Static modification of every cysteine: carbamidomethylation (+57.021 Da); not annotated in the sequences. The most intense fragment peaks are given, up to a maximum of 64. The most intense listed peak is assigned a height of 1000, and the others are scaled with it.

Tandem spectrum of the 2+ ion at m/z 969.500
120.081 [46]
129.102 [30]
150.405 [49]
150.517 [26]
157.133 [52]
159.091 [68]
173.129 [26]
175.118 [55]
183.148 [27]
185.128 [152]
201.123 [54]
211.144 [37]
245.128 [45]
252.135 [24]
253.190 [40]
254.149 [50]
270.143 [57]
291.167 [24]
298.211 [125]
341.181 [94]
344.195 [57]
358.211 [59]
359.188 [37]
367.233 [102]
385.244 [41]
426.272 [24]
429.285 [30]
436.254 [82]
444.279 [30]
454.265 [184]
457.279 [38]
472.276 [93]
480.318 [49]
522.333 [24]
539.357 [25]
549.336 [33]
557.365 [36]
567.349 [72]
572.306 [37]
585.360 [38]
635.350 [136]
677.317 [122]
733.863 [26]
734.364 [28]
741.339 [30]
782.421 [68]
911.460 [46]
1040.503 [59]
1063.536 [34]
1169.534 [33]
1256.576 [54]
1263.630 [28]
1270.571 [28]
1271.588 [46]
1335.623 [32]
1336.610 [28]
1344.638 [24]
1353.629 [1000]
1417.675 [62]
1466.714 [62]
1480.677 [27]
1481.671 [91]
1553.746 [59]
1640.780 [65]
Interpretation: ALLSSLPSEEEFPYSIR (confidence 99%)
Modifications: none; Chemical formula: C88H136N20O29; Calculated mass: 1936.9782 Da; Matched intensity: 70%; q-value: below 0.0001
Assigned peaks: 175.118 (y(1)) | 635.350 (y(5)) | 782.421 (y(6)) | 911.460 (y(7)) | 1040.503 (y(8)) | 1256.576 (y(10)) | 1353.629 (y(11)) | 677.317 (y(11)²⁺) | 1466.714 (y(12)) | 733.863 (y(12)²⁺) | 1553.746 (y(13)) | 1640.780 (y(14)) | 185.128 (b(2)) | 298.211 (b(3)) | 385.244 (b(4)) | 472.276 (b(5)) | 585.360 (b(6)) | 358.211 (y(3)-NH3) | 1335.623 (y(11)-H2O) | 1336.610 (y(11)-NH3) | 367.233 (b(4)-H2O) | 454.265 (b(5)-H2O) | 567.349 (b(6)-H2O) | 157.133 (a(2)) | 444.279 (a(5)) | 557.365 (a(6)) | 173.129 (LS-CO internal) | 183.148 (LP-CO internal) | 201.123 (LS internal) | 211.144 (LP internal) | 245.128 (FP internal) | 120.081 (Imm-F) | 734.364 (y(12)²⁺ isotope)

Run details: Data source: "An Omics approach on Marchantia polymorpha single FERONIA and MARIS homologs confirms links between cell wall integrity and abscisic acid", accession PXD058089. The sample was prepared from Marchantia polymorpha. Recorded for this sample: run type: fraction series; material: thallus with rhizoids; pooled conditions: Tak-1, Tak-2, Mpfer-1, Mpmri-1; extract: strong cation exchange fractionation; fraction: SCX fraction 8. Digest: trypsin. Setup: Q Exactive Plus, HCD.